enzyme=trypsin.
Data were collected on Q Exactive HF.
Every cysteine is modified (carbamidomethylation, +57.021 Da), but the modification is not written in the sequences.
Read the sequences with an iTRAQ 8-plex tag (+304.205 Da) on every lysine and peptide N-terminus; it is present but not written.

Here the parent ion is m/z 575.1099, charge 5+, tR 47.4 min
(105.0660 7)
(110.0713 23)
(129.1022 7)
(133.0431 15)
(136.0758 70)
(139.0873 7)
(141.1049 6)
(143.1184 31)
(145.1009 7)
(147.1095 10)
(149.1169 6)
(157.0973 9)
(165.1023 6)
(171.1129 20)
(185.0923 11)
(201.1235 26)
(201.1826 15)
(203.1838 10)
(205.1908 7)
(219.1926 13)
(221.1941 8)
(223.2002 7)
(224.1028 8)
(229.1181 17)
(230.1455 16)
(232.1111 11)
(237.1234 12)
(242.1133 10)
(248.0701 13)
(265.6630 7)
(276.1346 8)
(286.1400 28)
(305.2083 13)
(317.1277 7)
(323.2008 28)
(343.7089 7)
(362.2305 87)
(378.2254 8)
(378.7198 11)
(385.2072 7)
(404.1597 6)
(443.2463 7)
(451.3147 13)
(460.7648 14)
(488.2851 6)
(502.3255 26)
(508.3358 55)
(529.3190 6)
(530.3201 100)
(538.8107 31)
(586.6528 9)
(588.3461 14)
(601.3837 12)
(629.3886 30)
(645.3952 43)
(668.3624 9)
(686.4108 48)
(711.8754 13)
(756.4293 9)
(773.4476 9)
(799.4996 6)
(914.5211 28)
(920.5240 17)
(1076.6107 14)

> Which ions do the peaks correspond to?
451.3147 y1, 508.3358 y2, 645.3952 y3, 323.2008 y3++, 773.4476 y4, 920.5240 y5, 460.7648 y5++, 1076.6107 y7, 538.8107 y7++, 588.3461 y8++, 668.3624 y9++, 711.8754 y10++, 362.2305 b1, 530.3201 b3, 629.3886 b4, 686.4108 b5, 799.4996 b6, 914.5211 b7, 756.4293 y4-NH3, 378.7198 y4-NH3++, 502.3255 a3, 129.1022 int(VG-CO), 143.1184 int(AV-CO), 157.0973 int(VG), 171.1129 int(AV), 201.1235 int(ID-CO), 229.1181 int(ID), 248.0701 int(SC), 276.1346 int(FQ), 286.1400 int(GID), 317.1277 int(CVG), 385.2072 int(VGID), 404.1597 int(SCVG), 110.0713 immonium H, 133.0431 immonium C(cam), 136.0758 immonium Y

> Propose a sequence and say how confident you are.
GPAVGIDLGTTYSCVGVFQHGK, probability 99%